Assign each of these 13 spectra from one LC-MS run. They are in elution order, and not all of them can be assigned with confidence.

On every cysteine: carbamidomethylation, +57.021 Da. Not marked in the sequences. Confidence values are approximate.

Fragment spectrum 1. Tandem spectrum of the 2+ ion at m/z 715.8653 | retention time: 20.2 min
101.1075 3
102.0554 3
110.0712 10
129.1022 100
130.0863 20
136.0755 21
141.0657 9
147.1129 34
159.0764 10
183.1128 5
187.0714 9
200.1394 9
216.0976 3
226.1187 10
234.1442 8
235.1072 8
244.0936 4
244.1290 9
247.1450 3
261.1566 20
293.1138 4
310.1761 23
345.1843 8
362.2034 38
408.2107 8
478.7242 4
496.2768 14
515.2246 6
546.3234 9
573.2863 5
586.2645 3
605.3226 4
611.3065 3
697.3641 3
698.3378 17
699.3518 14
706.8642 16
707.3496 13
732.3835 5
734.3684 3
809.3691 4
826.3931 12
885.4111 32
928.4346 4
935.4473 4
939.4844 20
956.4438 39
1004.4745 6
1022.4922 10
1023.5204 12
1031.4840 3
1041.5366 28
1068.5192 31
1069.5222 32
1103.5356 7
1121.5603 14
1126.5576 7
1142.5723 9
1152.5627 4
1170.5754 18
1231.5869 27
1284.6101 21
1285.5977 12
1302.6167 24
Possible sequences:
* AGDRDAIGEAITNK	confident
Mods: none
Formula: C58H99N19O23
Monoisotopic mass: 1429.7161 Da
Share of listed intensity explained: 55%
Cleavages seen: 9 of 13
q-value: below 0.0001
Annotated peaks: 101.1075 [imm K]; 102.0554 [imm E]; 129.1022 [y1-H2O]; 130.0863 [y1-NH3]; 147.1129 [y1]; 216.0976 [a3]; 244.0936 [b3]; 244.1290 [y2-NH3]; 261.1566 [y2]; 362.2034 [y3]; 478.7242 [b10^2+]; 515.2246 [b5]; 546.3234 [y5]; 586.2645 [b6]; 699.3518 [b7]; 706.8642 [prec-H2O^2+]; 707.3496 [prec-NH3^2+]; 732.3835 [y7]; 885.4111 [b9]; 956.4438 [b10]; 1041.5366 [a11]; 1069.5222 [b11]; 1152.5627 [b12-H2O]; 1170.5754 [b12]; 1284.6101 [b13]

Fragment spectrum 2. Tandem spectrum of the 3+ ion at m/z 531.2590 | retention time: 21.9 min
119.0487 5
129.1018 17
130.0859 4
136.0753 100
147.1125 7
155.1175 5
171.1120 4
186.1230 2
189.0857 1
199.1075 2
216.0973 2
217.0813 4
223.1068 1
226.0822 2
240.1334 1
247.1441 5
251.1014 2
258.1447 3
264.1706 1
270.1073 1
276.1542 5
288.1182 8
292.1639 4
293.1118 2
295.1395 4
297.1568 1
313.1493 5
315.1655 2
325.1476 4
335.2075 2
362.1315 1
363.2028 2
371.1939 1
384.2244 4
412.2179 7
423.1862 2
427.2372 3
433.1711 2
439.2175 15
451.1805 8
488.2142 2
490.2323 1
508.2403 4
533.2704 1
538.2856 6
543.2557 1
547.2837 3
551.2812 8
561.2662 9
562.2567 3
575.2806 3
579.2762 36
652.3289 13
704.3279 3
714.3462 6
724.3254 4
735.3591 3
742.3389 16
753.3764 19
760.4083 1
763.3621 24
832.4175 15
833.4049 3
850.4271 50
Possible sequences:
* KYSEAYPTNVYEK	confident
Mods: none
Formula: C73H106N16O24
Monoisotopic mass: 1590.7566 Da
Share of listed intensity explained: 84%
Cleavages seen: 10 of 12
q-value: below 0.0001
Annotated peaks: 129.1018 [y1-H2O]; 130.0859 [y1-NH3]; 136.0753 [imm Y]; 147.1125 [y1]; 171.1120 [internal-PT-CO]; 189.0857 [internal-SE-CO]; 199.1075 [internal-PT]; 216.0973 [internal-TN]; 217.0813 [internal-SE]; 223.1068 [internal-YS-CO]; 251.1014 [internal-YS]; 258.1447 [y2-H2O]; 264.1706 [a2]; 270.1073 [internal-SEA-H2O]; 276.1542 [y2]; 288.1182 [internal-SEA]; 292.1639 [b2]; 293.1118 [internal-YE]; 295.1395 [internal-PTN-H2O]; 297.1568 [internal-TNV-H2O]; 313.1493 [internal-PTN]; 315.1655 [internal-TNV]; 412.2179 [internal-PTNV]; 439.2175 [y3]; 451.1805 [internal-YSEA]; 490.2323 [b4-H2O]; 508.2403 [b4]; 538.2856 [y4]; 551.2812 [a5]; 561.2662 [b5-H2O]; 575.2806 [internal-PTNVY]; 579.2762 [b5]; 652.3289 [y5]; 704.3279 [internal-PTNVYE]; 714.3462 [a6]; 724.3254 [b6-H2O]; 735.3591 [y6-H2O]; 742.3389 [b6]; 753.3764 [y6]; 832.4175 [y7-H2O]; 833.4049 [y7-NH3]; 850.4271 [y7]

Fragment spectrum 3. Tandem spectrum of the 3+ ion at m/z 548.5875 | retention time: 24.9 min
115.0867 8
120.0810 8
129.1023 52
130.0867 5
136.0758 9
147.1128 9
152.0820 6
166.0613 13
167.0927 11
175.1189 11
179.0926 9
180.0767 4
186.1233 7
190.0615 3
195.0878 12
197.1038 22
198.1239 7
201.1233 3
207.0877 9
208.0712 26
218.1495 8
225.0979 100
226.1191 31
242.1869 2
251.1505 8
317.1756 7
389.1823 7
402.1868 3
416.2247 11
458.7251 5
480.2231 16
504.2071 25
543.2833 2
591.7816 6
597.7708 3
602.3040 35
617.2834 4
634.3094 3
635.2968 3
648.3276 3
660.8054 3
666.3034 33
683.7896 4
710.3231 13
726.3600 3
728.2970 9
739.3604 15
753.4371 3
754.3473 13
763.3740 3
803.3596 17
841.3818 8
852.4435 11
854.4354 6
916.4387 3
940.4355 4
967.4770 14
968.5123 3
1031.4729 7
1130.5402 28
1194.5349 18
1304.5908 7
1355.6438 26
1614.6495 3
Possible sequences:
* SHPQYDLHWSM(ox)AR	fairly confident
Mods: oxidation on M11
Formula: C72H102N22O21S
Monoisotopic mass: 1642.7311 Da
Share of listed intensity explained: 62%
Cleavages seen: 8 of 12
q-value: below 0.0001
Annotated peaks: 136.0758 [imm Y]; 175.1189 [y1]; 197.1038 [a2]; 207.0877 [b2-H2O]; 225.0979 [b2]; 389.1823 [internal-PQY]; 402.1868 [y6^2+]; 416.2247 [y4-CH4SO]; 458.7251 [y7^2+]; 480.2231 [y4]; 504.2071 [internal-PQYD]; 597.7708 [y9^2+]; 602.3040 [y5-CH4SO]; 666.3034 [y5]; 710.3231 [y11^2+]; 728.2970 [b6]; 739.3604 [y6-CH4SO]; 754.3473 [internal-PQYDLH]; 803.3596 [y6]; 841.3818 [b7]; 852.4435 [y7-CH4SO]; 916.4387 [y7]; 967.4770 [y8-CH4SO]; 1031.4729 [y8]; 1130.5402 [y9-CH4SO]; 1194.5349 [y9]; 1304.5908 [y10-H2O]; 1355.6438 [y11-CH4SO]

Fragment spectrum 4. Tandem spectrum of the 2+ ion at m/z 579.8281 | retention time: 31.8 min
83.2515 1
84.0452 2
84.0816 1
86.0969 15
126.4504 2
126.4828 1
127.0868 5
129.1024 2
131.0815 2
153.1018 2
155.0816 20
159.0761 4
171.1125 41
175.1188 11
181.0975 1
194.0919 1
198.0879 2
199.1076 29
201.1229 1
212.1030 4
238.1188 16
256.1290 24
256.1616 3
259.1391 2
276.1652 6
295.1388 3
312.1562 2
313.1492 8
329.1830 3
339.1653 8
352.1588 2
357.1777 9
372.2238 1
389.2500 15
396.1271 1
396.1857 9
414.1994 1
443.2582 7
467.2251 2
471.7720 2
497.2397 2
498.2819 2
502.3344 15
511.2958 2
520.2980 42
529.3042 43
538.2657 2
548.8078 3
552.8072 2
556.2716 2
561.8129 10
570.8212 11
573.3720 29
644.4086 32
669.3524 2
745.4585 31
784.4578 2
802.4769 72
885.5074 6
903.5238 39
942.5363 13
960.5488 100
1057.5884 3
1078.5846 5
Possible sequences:
* TPGTGTAAILTR	confident
Mods: none
Formula: C49H87N15O17
Monoisotopic mass: 1157.6404 Da
Share of listed intensity explained: 91%
Cleavages seen: 11 of 11
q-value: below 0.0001
Annotated peaks: 86.0969 [imm L/I]; 127.0868 [internal-PG-CO]; 131.0815 [internal-GT-CO]; 155.0816 [internal-PG]; 159.0761 [internal-GT]; 171.1125 [a2]; 175.1188 [y1]; 181.0975 [b2-H2O]; 199.1076 [b2]; 238.1188 [b3-H2O]; 256.1290 [b3]; 259.1391 [y2-NH3]; 276.1652 [y2]; 313.1492 [internal-PGTG]; 329.1830 [a4]; 339.1653 [b4-H2O]; 357.1777 [b4]; 372.2238 [y3-NH3]; 389.2500 [y3]; 396.1857 [b5-H2O]; 414.1994 [b5]; 443.2582 [y9-H2O^2+]; 471.7720 [y10-H2O^2+]; 497.2397 [b6-H2O]; 502.3344 [y4]; 520.2980 [y11-H2O^2+]; 529.3042 [y11^2+]; 570.8212 [prec-H2O^2+]; 573.3720 [y5]; 644.4086 [y6]; 745.4585 [y7]; 802.4769 [y8]; 885.5074 [y9-H2O]; 903.5238 [y9]; 942.5363 [y10-H2O]; 960.5488 [y10]

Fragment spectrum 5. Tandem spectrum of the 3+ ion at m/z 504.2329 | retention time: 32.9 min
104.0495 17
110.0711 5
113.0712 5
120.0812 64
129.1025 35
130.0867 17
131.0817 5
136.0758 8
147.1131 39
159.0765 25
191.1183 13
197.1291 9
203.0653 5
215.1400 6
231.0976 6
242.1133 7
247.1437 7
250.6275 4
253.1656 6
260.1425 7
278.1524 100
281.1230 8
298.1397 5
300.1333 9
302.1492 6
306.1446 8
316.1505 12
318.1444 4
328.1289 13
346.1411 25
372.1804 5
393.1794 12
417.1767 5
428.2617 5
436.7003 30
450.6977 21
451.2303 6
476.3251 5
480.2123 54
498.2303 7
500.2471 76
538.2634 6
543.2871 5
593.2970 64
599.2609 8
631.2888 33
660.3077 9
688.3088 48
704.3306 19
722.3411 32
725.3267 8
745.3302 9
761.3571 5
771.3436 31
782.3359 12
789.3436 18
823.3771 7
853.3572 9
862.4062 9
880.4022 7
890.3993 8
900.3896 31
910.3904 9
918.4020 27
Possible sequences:
* LRDDMGTELSDMK	confident
Mods: none
Formula: C60H103N17O24S2
Monoisotopic mass: 1509.6803 Da
Share of listed intensity explained: 67%
Cleavages seen: 9 of 12
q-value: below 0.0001
Annotated peaks: 129.1025 [y1-H2O]; 130.0867 [y1-NH3]; 131.0817 [internal-GT-CO]; 147.1131 [y1]; 159.0765 [internal-GT]; 203.0653 [internal-SD]; 231.0976 [internal-TE]; 242.1133 [b4-NH3^2+]; 250.6275 [b4^2+]; 253.1656 [b2-NH3]; 260.1425 [y2-H2O]; 278.1524 [y2]; 316.1505 [b5^2+]; 393.1794 [y3]; 450.6977 [b8-H2O^2+]; 480.2123 [y4]; 498.2303 [prec-H2O^3+]; 500.2471 [b4]; 593.2970 [y5]; 631.2888 [b5]; 688.3088 [b6]; 704.3306 [y6-H2O]; 722.3411 [y6]; 771.3436 [b7-H2O]; 823.3771 [y7]; 862.4062 [y8-H2O]; 880.4022 [y8]; 890.3993 [a8]; 900.3896 [b8-H2O]; 918.4020 [b8]

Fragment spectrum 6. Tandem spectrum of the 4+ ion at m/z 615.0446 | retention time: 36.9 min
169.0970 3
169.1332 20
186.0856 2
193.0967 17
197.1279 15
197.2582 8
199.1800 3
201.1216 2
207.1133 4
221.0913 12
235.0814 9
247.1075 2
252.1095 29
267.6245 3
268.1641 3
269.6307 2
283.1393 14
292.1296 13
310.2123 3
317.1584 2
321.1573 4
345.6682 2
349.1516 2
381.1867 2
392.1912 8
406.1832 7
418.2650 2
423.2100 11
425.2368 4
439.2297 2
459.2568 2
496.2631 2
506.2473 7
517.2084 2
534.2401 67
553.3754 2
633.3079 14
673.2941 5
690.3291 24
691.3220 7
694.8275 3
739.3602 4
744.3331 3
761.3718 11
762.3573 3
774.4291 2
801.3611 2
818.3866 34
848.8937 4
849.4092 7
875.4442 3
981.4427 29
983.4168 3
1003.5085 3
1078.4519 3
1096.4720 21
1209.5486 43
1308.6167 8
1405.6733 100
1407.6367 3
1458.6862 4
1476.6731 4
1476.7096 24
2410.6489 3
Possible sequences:
* AGFM(ox)SKNQESLEEASKAVGAACR	tentative
Annotated peaks: 267.6245 [y5^2+]; 317.1584 [y6^2+]; 406.1832 [y3]; 517.2084 [y5-NH3]; 534.2401 [y5]; 633.3079 [y6]; 1078.4519 [b10-H2O]; 1096.4720 [b10]; 1209.5486 [b11]

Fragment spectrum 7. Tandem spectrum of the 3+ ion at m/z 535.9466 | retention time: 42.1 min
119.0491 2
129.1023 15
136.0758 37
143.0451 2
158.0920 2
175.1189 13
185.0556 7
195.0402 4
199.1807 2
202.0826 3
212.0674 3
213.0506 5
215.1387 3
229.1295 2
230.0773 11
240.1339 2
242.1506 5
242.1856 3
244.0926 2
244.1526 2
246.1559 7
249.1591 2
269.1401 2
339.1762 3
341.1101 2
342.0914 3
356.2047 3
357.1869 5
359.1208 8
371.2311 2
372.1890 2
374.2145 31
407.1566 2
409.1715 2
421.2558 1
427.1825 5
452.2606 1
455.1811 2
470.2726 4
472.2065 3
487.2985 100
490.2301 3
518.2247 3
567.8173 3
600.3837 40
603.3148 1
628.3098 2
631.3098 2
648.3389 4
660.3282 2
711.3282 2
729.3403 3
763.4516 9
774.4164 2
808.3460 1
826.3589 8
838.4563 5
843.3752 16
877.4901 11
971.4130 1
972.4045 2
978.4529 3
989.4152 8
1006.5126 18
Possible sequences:
* DNELKENYLLQAR	confident
Mods: none
Formula: C69H112N20O24
Monoisotopic mass: 1604.8158 Da
Share of listed intensity explained: 75%
Cleavages seen: 10 of 12
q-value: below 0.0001
Annotated peaks: 136.0758 [imm Y]; 158.0920 [y1-NH3]; 175.1189 [y1]; 202.0826 [a2]; 212.0674 [b2-H2O]; 213.0506 [b2-NH3]; 229.1295 [y2-NH3]; 230.0773 [b2]; 242.1506 [internal-LQ]; 242.1856 [internal-LK]; 244.0926 [internal-NE]; 244.1526 [y4^2+]; 246.1559 [y2]; 341.1101 [b3-H2O]; 342.0914 [b3-NH3]; 356.2047 [y3-H2O]; 357.1869 [y3-NH3]; 359.1208 [b3]; 371.2311 [internal-ELK]; 372.1890 [internal-KEN]; 374.2145 [y3]; 407.1566 [internal-ENY]; 455.1811 [b4-NH3]; 470.2726 [y4-NH3]; 472.2065 [b4]; 487.2985 [y4]; 567.8173 [y9^2+]; 600.3837 [y5]; 711.3282 [b6-H2O]; 729.3403 [b6]; 763.4516 [y6]; 826.3589 [b7-NH3]; 877.4901 [y7]; 989.4152 [b8-NH3]

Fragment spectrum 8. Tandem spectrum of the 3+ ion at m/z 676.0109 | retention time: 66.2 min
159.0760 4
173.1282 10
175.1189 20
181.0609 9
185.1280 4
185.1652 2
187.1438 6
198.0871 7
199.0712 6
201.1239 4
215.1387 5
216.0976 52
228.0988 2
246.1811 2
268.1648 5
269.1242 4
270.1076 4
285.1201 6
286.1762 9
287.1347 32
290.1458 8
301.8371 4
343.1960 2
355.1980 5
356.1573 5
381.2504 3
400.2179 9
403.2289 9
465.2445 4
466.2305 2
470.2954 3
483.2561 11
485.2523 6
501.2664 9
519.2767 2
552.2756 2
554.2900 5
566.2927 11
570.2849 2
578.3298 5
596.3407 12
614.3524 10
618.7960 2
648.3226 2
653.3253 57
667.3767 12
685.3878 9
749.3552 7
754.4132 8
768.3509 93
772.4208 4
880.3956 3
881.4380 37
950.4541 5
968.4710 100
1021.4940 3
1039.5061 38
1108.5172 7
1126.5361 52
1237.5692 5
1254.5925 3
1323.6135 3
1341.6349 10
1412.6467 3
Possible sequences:
* SQALTLASQSASIDSYLDR	confident
Mods: none
Formula: C85H140N24O33
Monoisotopic mass: 2025.0015 Da
Share of listed intensity explained: 89%
Cleavages seen: 17 of 18
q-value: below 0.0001
Annotated peaks: 159.0760 [internal-AS]; 173.1282 [internal-SI-CO]; 175.1189 [y1]; 185.1280 [internal-AL]; 187.1438 [internal-LT-CO]; 198.0871 [b2-H2O]; 199.0712 [b2-NH3]; 201.1239 [internal-SI]; 215.1387 [internal-LT]; 216.0976 [b2]; 268.1648 [internal-ALT-H2O]; 269.1242 [b3-H2O]; 270.1076 [b3-NH3]; 286.1762 [internal-ALT]; 287.1347 [b3]; 290.1458 [y2]; 400.2179 [b4]; 403.2289 [y3]; 483.2561 [b5-H2O]; 501.2664 [b5]; 566.2927 [y4]; 596.3407 [b6-H2O]; 614.3524 [b6]; 618.7960 [y11-H2O^2+]; 653.3253 [y5]; 667.3767 [b7-H2O]; 685.3878 [b7]; 754.4132 [b8-H2O]; 768.3509 [y6]; 772.4208 [b8]; 881.4380 [y7]; 950.4541 [y8-H2O]; 968.4710 [y8]; 1021.4940 [y9-H2O]; 1039.5061 [y9]; 1108.5172 [y10-H2O]; 1126.5361 [y10]; 1237.5692 [y11-NH3]; 1254.5925 [y11]; 1323.6135 [y12-H2O]; 1341.6349 [y12]

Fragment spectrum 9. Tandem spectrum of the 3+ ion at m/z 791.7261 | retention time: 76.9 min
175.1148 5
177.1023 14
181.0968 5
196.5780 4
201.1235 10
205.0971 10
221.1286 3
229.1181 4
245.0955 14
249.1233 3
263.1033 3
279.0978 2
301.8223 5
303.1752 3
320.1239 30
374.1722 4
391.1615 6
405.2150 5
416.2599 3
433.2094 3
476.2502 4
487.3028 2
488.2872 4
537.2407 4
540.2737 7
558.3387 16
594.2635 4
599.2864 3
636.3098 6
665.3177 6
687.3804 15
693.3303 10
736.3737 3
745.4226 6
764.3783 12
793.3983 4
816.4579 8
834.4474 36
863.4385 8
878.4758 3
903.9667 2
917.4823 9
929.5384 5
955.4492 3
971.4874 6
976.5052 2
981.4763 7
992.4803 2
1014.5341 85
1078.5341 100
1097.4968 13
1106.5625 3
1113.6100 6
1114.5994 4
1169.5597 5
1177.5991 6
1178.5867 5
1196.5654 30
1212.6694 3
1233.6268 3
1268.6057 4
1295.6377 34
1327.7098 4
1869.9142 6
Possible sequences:
* GFDIAGVEGHNVVPM(ox)FEAALQR	confident
Mods: oxidation on M15
Formula: C105H161N29O32S
Monoisotopic mass: 2372.1583 Da
Share of listed intensity explained: 74%
Cleavages seen: 15 of 21
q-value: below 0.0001
Annotated peaks: 177.1023 [a2]; 201.1235 [internal-DI-CO]; 205.0971 [b2]; 229.1181 [internal-DI]; 245.0955 [internal-PM(ox)]; 263.1033 [internal-FD]; 303.1752 [y2]; 320.1239 [b3]; 405.2150 [a4]; 416.2599 [y3]; 433.2094 [b4]; 487.3028 [y4]; 558.3387 [y5]; 687.3804 [y6]; 764.3783 [y13^2+]; 834.4474 [y7]; 917.4823 [y8-CH4SO]; 981.4763 [y8]; 1014.5341 [y9-CH4SO]; 1078.5341 [y9]; 1097.4968 [b11]; 1113.6100 [y10-CH4SO]; 1177.5991 [y10]; 1196.5654 [b12]; 1212.6694 [y11-CH4SO]; 1295.6377 [b13]; 1869.9142 [y17]

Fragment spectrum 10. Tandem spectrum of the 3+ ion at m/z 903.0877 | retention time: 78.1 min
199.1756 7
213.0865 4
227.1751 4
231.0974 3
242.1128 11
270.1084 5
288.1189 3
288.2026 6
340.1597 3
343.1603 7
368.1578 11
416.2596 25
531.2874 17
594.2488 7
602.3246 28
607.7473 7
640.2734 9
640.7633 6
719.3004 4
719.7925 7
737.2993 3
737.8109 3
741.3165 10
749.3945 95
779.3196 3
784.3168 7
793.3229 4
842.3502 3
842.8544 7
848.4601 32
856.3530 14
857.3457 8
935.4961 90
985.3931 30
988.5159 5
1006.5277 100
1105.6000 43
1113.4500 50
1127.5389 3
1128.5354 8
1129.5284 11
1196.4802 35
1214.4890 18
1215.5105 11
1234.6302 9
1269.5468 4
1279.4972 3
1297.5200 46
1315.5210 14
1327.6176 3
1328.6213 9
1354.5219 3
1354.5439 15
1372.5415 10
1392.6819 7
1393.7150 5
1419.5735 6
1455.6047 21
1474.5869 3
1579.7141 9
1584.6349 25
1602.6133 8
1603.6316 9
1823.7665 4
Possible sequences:
* (ac)-TSHPEFDEQTTGTEVASVFADQIR	confident
Mods: acetylation on the N-terminus
Formula: C116H175N31O44
Monoisotopic mass: 2706.2409 Da
Share of listed intensity explained: 81%
Cleavages seen: 20 of 23
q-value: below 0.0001
Annotated peaks: 213.0865 [b2-H2O]; 231.0974 [b2]; 270.1084 [internal-GTE-H2O]; 288.1189 [internal-GTE]; 288.2026 [y2]; 340.1597 [a3]; 368.1578 [b3]; 416.2596 [y3]; 531.2874 [y4]; 594.2488 [b5]; 602.3246 [y5]; 607.7473 [b10^2+]; 737.2993 [b13^2+]; 741.3165 [b6]; 749.3945 [y6]; 793.3229 [b14-NH3^2+]; 842.3502 [b15-H2O^2+]; 842.8544 [b15-NH3^2+]; 848.4601 [y7]; 856.3530 [b7]; 935.4961 [y8]; 985.3931 [b8]; 988.5159 [y9-H2O]; 1006.5277 [y9]; 1105.6000 [y10]; 1113.4500 [b9]; 1196.4802 [b10-H2O]; 1214.4890 [b10]; 1234.6302 [y11]; 1297.5200 [b11-H2O]; 1315.5210 [b11]; 1354.5439 [b12-H2O]; 1372.5415 [b12]; 1455.6047 [b13-H2O]; 1584.6349 [b14-H2O]

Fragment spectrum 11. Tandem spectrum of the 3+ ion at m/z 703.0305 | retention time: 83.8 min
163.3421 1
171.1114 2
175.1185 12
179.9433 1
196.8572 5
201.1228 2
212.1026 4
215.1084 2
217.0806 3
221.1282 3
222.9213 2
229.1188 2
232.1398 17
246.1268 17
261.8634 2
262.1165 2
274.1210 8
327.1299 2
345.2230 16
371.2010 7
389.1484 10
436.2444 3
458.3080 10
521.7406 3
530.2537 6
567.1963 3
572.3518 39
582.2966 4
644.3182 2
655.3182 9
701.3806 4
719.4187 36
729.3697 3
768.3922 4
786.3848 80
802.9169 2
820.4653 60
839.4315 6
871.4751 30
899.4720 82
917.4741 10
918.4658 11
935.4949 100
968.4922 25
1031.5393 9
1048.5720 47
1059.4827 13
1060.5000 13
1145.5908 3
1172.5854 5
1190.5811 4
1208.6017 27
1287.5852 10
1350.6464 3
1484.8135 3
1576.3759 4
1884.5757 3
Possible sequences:
* VDRPNFGICLDTFNILGR	confident
Mods: only the fixed ones
Formula: C93H147N27O27S
Monoisotopic mass: 2106.0680 Da
Share of listed intensity explained: 84%
Cleavages seen: 14 of 17
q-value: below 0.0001
Annotated peaks: 171.1114 [internal-GI]; 175.1185 [y1]; 201.1228 [internal-LD-CO]; 212.1026 [internal-PN]; 217.0806 [internal-DT]; 229.1188 [internal-LD]; 232.1398 [y2]; 246.1268 [internal-IC-CO]; 262.1165 [internal-NF]; 274.1210 [internal-IC]; 345.2230 [y3]; 371.2010 [b3]; 389.1484 [internal-CLD]; 458.3080 [y4]; 521.7406 [b9-NH3^2+]; 530.2537 [b9^2+]; 572.3518 [y5]; 582.2966 [b5]; 719.4187 [y6]; 729.3697 [b6]; 786.3848 [b7]; 820.4653 [y7]; 871.4751 [a8]; 899.4720 [b8]; 917.4741 [y8-H2O]; 918.4658 [y8-NH3]; 935.4949 [y8]; 1031.5393 [y9-NH3]; 1048.5720 [y9]; 1172.5854 [b10]; 1190.5811 [y10-H2O]; 1208.6017 [y10]

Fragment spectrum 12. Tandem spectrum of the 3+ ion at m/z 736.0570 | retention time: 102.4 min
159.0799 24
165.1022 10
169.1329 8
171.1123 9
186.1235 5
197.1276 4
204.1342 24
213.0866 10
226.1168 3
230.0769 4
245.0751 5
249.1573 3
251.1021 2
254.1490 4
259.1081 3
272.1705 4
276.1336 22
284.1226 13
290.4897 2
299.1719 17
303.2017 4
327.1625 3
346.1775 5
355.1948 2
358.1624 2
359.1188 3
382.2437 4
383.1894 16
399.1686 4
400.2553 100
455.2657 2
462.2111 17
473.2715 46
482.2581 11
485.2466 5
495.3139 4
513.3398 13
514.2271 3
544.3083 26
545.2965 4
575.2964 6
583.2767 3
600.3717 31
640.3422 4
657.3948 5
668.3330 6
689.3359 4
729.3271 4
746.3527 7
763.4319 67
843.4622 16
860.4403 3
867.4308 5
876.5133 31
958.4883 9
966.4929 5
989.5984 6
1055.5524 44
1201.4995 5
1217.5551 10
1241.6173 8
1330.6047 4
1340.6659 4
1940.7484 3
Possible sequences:
* FQWINGLNDELLYSLPVGK	confident
Mods: none
Formula: C104H156N24O29
Monoisotopic mass: 2205.1470 Da
Share of listed intensity explained: 52%
Cleavages seen: 13 of 18
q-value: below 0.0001
Annotated peaks: 169.1329 [internal-PV-CO]; 186.1235 [y2-H2O]; 197.1276 [internal-PV]; 204.1342 [y2]; 230.0769 [internal-ND]; 245.0751 [internal-DE]; 251.1021 [internal-YS]; 254.1490 [internal-PVG]; 259.1081 [b2-NH3]; 276.1336 [b2]; 303.2017 [y3]; 358.1624 [internal-DEL]; 359.1188 [internal-NDE]; 382.2437 [y4-H2O]; 400.2553 [y4]; 462.2111 [b3]; 513.3398 [y5]; 575.2964 [b4]; 600.3717 [y6]; 689.3359 [b5]; 729.3271 [b6-NH3]; 746.3527 [b6]; 763.4319 [y7]; 876.5133 [y8]; 989.5984 [y9]; 1217.5551 [b10]
Likely also present: GLQWPGEVVWPDWIAPQTK, charge 3, m/z 736.39; its peaks: 171.1123 [b2]; 299.1719 [b3]; 473.2715 [y4]; 485.2466 [b4]; 544.3083 [y5]; 657.3948 [y6]; 867.4308 [b8]; 1055.5524 [y9]

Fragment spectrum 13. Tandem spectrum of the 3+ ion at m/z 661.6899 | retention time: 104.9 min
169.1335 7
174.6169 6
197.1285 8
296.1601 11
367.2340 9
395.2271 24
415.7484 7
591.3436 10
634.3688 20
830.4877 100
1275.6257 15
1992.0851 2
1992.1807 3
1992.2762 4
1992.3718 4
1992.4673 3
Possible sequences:
* (pyro)-QAIVLTVNDSEPVLQFAR	fairly confident
Mods: cyclisation to pyroglutamate on the N-terminus
Formula: C89H143N23O28
Monoisotopic mass: 1982.0473 Da
Share of listed intensity explained: 90%
Cleavages seen: 5 of 17
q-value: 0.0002
Annotated peaks: 169.1335 [internal-PV-CO]; 197.1285 [internal-PV]; 296.1601 [b3]; 367.2340 [a4]; 395.2271 [b4]; 415.7484 [y7^2+]; 591.3436 [b6-H2O]; 634.3688 [y5]; 830.4877 [y7]; 1275.6257 [y11]

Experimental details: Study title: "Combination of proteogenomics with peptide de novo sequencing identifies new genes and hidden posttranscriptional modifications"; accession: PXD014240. Organism(s): Sordaria macrospora. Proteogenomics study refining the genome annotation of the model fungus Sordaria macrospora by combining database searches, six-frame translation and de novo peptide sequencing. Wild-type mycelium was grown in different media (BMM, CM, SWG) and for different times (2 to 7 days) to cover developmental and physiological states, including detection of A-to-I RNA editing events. The digestion used trypsin.